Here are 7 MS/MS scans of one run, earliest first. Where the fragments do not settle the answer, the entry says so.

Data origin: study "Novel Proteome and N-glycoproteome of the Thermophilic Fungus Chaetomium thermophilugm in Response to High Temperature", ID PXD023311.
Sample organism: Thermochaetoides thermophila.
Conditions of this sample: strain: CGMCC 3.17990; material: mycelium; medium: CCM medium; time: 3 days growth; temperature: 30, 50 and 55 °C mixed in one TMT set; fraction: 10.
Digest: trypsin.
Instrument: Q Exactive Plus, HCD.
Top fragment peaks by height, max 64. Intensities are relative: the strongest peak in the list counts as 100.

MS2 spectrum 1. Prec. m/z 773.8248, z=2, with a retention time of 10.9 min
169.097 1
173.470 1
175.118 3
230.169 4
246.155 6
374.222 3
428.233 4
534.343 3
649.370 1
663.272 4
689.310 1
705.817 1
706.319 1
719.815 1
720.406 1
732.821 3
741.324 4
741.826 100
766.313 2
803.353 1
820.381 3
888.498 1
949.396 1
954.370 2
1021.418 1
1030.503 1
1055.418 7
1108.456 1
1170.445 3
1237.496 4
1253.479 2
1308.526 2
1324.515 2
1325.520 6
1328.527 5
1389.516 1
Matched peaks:
- 175.12: y(1) +R
- 246.16: y(2) +A
- 954.37: y(7)
- 1055.42: y(8) +T
- 1170.45: y(9) +D
- 663.27: y(5)-NH3
- 428.23: b(2)-CH4SO
- 689.31: b(4)-CH4SO
- 803.35: b(5)-CH4SO
- 1021.42: b(6)-CH4SO
- 1108.46: b(7)-CH4SO
- 1237.50: b(8)-CH4SO
- 1308.53: b(9)-CH4SO
- 741.83: precursor-CH4SO²⁺
- 230.17: tag ion
Call: (tmt)-M(ox)DTC(cam)NW(diox)SEAR 40%

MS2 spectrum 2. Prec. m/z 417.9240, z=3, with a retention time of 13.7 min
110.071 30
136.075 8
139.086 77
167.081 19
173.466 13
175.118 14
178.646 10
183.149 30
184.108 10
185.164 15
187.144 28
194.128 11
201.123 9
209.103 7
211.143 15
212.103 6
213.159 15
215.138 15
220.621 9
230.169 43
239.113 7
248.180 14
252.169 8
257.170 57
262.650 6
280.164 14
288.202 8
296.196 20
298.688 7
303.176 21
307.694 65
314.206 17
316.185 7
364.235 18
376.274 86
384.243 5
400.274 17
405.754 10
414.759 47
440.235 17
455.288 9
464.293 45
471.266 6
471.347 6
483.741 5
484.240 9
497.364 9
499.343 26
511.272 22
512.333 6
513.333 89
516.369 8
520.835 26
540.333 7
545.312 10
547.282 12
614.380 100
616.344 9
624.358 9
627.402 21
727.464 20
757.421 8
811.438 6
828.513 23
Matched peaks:
- 175.12: y(1) +R
- 303.18: y(3) +AG
- 440.24: y(4) +H
- 220.62: y(4)²⁺
- 511.27: y(5) +A
- 624.36: y(6) +I
- 400.27: b(2) +(tmt)-IG
- 499.34: b(3) +V
- 627.40: b(4) +Q
- 471.35: a(3)
- 110.07: imm. H
- 230.17: tag ion
Call: (tmt)-IGVQIAHAGR via the M+1 peak 90%
Elemental formula: C52[13C]4H96N17[15N]O14
Theoretical neutral mass: 1249.7458 Da
Matched intensity: 18%
Bonds covered: 7 of 9
Protein: NADH:flavin oxidoreductase/NADH oxidase N-terminal domain-containing protein (CTHT_0047330, G0S9V6)

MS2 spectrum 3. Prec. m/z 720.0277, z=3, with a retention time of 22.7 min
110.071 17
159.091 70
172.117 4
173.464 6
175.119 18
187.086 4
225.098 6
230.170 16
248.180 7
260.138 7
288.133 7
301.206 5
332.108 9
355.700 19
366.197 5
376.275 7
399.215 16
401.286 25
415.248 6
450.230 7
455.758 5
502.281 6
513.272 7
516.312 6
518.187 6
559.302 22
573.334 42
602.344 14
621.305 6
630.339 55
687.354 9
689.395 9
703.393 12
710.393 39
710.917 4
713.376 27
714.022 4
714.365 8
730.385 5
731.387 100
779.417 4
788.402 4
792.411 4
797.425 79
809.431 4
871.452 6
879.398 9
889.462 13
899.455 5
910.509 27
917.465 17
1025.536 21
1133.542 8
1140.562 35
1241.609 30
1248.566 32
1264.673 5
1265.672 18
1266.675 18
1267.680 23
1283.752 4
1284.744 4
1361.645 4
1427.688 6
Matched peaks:
- 175.12: y(1) +R
- 401.29: y(3) +LI
- 516.31: y(4) +D
- 573.33: y(5) +G
- 710.39: y(6) +H
- 355.70: y(6)²⁺
- 797.43: y(7) +S
- 399.22: y(7)²⁺
- 910.51: y(8) +I
- 455.76: y(8)²⁺
- 1025.54: y(9) +D
- 513.27: y(9)²⁺
- 1140.56: y(10) +N(deam)
- 1241.61: y(11) +T
- 621.31: y(11)²⁺
- 1427.69: y(12) +W
- 301.21: b(1) +(tmt)-A
- 415.25: b(2) +N
- 502.28: b(3) +S
- 559.30: b(4) +G
- 630.34: b(5) +A
- 731.39: b(6) +T
- 917.47: b(7) +W
- 1133.54: b(9) +TN(deam)
- 1248.57: b(10) +D
- 1361.65: b(11) +I
- 879.40: b(15)²⁺
- 779.42: y(7)-H2O
- 713.38: b(6)-H2O
- 899.46: b(7)-H2O
- 602.34: a(5)
- 703.39: a(6)
- 714.02: precursor-H2O³⁺
- 225.10: int(SH)
- 260.14: int(TW-CO)
- 288.13: int(TW)
- 332.11: int(TN(deam)D)
- 518.19: int(WTN(deam)D)
- 110.07: imm. H
- 159.09: imm. W
- 230.17: tag ion
Call: (tmt)-ANSGATWTN(deam)DISHGDLIR 99%
Elemental formula: C89[13C]4H145N26[15N]O32
Theoretical neutral mass: 2157.0654 Da
Matched intensity: 83%
Bonds covered: 16 of 17
Protein: Alpha-L-arabinofuranosidase (CTHT_0034750, G0S6F6)

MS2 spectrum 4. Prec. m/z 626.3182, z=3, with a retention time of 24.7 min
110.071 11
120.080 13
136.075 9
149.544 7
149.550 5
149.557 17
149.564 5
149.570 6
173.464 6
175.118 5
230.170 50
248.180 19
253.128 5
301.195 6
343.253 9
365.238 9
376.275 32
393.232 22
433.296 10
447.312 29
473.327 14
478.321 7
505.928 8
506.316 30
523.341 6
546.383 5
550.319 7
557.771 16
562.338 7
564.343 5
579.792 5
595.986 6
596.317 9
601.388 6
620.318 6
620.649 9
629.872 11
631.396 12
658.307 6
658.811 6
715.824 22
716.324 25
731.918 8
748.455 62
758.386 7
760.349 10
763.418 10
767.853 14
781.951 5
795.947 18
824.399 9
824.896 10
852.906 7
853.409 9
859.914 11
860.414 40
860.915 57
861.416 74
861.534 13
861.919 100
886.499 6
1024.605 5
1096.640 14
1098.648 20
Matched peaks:
- 376.28: y(1) +K(tmt)
- 447.31: y(2) +A
- 562.34: y(3) +D
- 557.77: y(7)²⁺
- 767.85: y(11)²⁺
- 343.25: b(1) +(tmt)-L
- 763.42: b(5)
- 620.32: precursor-H2O³⁺
- 620.65: precursor-NH3³⁺
- 120.08: imm. F
- 230.17: tag ion
Call: (tmt)-LGFSEQC(cam)IEDAK(tmt) plus a sodium ion in place of a proton (+21.982 Da), site not determined 40%

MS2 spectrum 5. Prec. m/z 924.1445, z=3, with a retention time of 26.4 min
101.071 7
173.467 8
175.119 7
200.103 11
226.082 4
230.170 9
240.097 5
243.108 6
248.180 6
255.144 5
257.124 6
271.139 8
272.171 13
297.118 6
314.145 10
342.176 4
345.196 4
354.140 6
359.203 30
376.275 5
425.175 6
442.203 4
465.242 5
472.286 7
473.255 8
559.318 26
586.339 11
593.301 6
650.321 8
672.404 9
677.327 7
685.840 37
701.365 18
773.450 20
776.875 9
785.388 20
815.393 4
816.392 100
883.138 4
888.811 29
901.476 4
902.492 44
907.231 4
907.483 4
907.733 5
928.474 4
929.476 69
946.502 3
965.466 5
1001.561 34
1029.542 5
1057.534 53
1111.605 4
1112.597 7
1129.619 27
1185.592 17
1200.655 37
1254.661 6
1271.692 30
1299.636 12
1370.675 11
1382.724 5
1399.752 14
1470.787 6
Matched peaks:
- 175.12: y(1) +R
- 272.17: y(2) +P
- 359.20: y(3) +S
- 472.29: y(4) +I
- 559.32: y(5) +S
- 672.40: y(6) +L
- 773.45: y(7) +T
- 902.49: y(8) +E
- 1001.56: y(9) +V
- 1129.62: y(10) +Q
- 1200.66: y(11) +A
- 1271.69: y(12) +A
- 1399.75: y(13) +Q
- 1470.79: y(14) +A
- 345.20: b(1) +(tmt)-D
- 473.26: b(2) +Q
- 586.34: b(3) +L
- 701.37: b(4) +D
- 816.39: b(5) +D
- 929.48: b(6) +I
- 1057.53: b(7) +Q
- 1185.59: b(8) +Q
- 1299.64: b(9) +N
- 1370.68: b(10) +A
- 255.14: y(2)-NH3
- 342.18: y(3)-NH3
- 1111.61: y(10)-H2O
- 1112.60: y(10)-NH3
- 1254.66: y(12)-NH3
- 1382.72: y(13)-NH3
- 901.48: a(6)
- 1029.54: a(7)
- 200.10: int(AQ)
- 243.11: int(QN)
- 257.12: int(QQ)
- 271.14: int(AQA)
- 314.15: int(QNA)
- 442.20: int(QQNA)
- 101.07: imm. Q
- 230.17: tag ion
Call: (tmt)-DQLDDIQQNAQAAQVETLSISPR via the M+1 peak 99%
Elemental formula: C113[13C]4H194N33[15N]O43
Theoretical neutral mass: 2768.4144 Da
Matched intensity: 78%
Bonds covered: 22 of 22
Protein: Uncharacterized protein (CTHT_0060540, G0SF23)

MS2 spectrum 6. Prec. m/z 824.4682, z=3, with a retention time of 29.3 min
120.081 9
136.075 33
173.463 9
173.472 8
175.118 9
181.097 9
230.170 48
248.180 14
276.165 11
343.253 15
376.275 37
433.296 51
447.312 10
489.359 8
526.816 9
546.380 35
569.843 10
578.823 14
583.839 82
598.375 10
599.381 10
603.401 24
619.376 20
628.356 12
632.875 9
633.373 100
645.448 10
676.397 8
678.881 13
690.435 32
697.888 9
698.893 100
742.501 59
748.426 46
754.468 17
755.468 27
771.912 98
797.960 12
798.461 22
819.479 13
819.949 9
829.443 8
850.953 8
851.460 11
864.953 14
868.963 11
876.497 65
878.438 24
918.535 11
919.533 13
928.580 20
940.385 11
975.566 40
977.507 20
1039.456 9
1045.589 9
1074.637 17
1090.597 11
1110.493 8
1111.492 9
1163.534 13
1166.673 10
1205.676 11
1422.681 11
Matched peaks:
- 376.28: y(1) +K(tmt)
- 433.30: y(2) +G
- 546.38: y(3) +L
- 603.40: y(4) +G
- 690.44: y(5) +S
- 819.48: y(6) +E
- 876.50: y(7) +G
- 975.57: y(8) +V
- 1074.64: y(9) +V
- 1205.68: y(10) +M
- 526.82: b(5)²⁺
- 1166.67: b(6) +N
- 583.84: b(6)²⁺
- 633.37: b(7)²⁺ +V
- 698.89: b(8)²⁺ +M
- 748.43: b(9)²⁺ +V
- 797.96: b(10)²⁺ +V
- 120.08: imm. F
- 230.17: tag ion
- 798.46: b(10)²⁺ 13C
Call: (tmt)-K(tmt)GFNFNVMVVGESGLGK(tmt) via the M+1 peak 90%
Elemental formula: C104[13C]12H187N24[15N]3O29S
Theoretical neutral mass: 2469.4022 Da
Matched intensity: 53%
Bonds covered: 12 of 16
Protein: Septin-like protein (CTHT_0032480, G0S572)

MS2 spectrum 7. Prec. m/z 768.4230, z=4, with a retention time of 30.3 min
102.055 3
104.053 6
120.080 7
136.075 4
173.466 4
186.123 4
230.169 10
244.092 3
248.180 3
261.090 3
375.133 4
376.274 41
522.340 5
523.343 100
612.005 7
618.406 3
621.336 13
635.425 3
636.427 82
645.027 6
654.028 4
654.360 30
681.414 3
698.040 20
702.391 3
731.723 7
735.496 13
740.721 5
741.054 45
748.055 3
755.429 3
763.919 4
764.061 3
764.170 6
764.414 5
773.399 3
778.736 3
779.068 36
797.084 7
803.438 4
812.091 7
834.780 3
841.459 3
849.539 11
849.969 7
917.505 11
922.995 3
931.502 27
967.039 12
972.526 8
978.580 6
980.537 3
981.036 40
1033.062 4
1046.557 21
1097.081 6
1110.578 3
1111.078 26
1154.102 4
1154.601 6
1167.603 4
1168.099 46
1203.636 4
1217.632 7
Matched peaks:
- 376.27: y(1) +K(tmt)
- 523.34: y(2) +F
- 636.43: y(3) +L
- 735.50: y(4) +V
- 849.54: y(5) +N
- 978.58: y(6) +E
- 849.97: b(10)²⁺
- 931.50: b(11)²⁺ +Y
- 621.34: b(11)³⁺
- 981.04: b(12)²⁺ +V
- 654.36: b(12)³⁺
- 1046.56: b(13)²⁺ +M
- 698.04: b(13)³⁺
- 1111.08: b(14)²⁺ +E
- 741.05: b(14)³⁺
- 1168.10: b(15)²⁺ +N
- 779.07: b(15)³⁺
- 1217.63: b(16)²⁺ +V
- 812.09: b(16)³⁺
- 841.46: b(10)-NH3²⁺
- 923.00: b(11)-NH3²⁺
- 972.53: b(12)-NH3²⁺
- 763.92: precursor-NH3⁴⁺
- 244.09: int(EN)
- 261.09: int(ME)
- 375.13: int(MEN)
- 102.06: imm. E
- 104.05: imm. M
- 120.08: imm. F
- 136.08: imm. Y
- 230.17: tag ion
- 764.17: precursor-NH3⁴⁺ 13C
Call: (tmt)-K(tmt)FEFQRPYGSYVMENVLFK(tmt) via the M+1 peak 99%
Elemental formula: C137[13C]12H224N29[15N]3O35S
Theoretical neutral mass: 3068.6766 Da
Matched intensity: 81%
Bonds covered: 9 of 18
Protein: 2-methylcitrate dehydratase-like protein (CTHT_0013170, G0S1D1)